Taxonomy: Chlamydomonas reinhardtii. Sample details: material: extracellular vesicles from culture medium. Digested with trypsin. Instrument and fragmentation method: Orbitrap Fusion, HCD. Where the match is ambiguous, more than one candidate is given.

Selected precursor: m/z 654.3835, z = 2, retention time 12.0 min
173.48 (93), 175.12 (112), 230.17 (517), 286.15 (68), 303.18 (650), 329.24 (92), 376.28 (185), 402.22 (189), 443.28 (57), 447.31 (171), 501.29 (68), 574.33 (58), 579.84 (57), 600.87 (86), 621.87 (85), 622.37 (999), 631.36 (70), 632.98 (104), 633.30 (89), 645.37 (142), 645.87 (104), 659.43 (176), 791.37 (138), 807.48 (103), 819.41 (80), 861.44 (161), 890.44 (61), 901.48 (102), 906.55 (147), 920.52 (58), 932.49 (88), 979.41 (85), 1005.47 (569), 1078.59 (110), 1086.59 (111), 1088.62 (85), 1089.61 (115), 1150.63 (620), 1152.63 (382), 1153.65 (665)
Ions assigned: 230.17 is tag ion, 402.22 is b2, 376.28 is y1, 906.55 is y7, 645.37 is precursor-H2O++, 645.87 is precursor-NH3++, 807.48 is y6, 932.49 is b8, 819.41 is b7, 501.29 is b3
Sequence: (tmt)-GDVSSGSLK(tmt)
Probability: 90%
Close rivals: none close
Modified residues: a TMT 6/10/11-plex tag on the N-terminus and a TMT 6/10/11-plex tag on K9
Share of listed intensity explained: 21%
Backbone bonds with an ion: 4 of 8
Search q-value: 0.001
Source protein: Peptidase M11 gametolysin domain-containing protein (CHLRE_13g605200v5, A0A2K3D1D8)
Observed mass: 1306.752 Da
Order not shown by the fragments: G1-D2, S4-S7